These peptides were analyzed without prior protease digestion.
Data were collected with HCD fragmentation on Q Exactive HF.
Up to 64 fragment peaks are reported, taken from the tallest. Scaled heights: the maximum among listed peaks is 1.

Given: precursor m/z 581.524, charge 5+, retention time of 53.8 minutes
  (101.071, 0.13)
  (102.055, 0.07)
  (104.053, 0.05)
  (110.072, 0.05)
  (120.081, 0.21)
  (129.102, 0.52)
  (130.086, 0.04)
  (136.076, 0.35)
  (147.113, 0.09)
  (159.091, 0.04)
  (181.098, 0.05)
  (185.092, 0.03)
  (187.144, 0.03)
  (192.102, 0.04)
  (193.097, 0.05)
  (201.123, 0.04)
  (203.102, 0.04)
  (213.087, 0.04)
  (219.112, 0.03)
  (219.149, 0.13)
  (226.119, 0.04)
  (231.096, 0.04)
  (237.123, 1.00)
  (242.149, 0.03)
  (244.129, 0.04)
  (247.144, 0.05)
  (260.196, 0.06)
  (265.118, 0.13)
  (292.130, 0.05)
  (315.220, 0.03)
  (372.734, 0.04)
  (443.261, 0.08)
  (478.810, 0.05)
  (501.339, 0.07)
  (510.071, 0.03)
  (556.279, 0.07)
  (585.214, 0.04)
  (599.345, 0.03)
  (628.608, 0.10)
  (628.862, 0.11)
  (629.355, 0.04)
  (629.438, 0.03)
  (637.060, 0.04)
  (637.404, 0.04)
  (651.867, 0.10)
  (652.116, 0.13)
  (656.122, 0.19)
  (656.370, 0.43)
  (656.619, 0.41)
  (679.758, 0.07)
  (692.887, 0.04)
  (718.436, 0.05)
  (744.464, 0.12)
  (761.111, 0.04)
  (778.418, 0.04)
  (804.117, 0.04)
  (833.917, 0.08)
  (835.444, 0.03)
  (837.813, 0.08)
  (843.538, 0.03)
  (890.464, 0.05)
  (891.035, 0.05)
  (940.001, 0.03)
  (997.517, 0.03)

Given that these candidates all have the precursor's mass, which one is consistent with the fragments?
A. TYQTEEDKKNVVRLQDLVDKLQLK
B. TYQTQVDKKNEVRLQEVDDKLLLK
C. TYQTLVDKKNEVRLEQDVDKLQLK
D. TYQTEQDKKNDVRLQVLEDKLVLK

A (TYQTEEDKKNVVRLQDLVDKLQLK).

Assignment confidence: confident
Peak labels: immonium Q at 101.071 | immonium E at 102.055 | y1-H2O at 129.102 | y1-NH3 at 130.086 | immonium Y at 136.076 | y1 at 147.113 | a2 at 237.123 | y2 at 260.196 | b2 at 265.118 | y5²⁺ at 315.220 | y6²⁺ at 372.734 | y8²⁺ at 478.810 | y4 at 501.339 | y5 at 629.438 | y16³⁺ at 637.060 | y17³⁺ at 679.758 | y6 at 744.464 | y19³⁺ at 761.111 | y20³⁺ at 804.117 | y21³⁺ at 837.813 | y7 at 843.538 | y15²⁺ at 891.035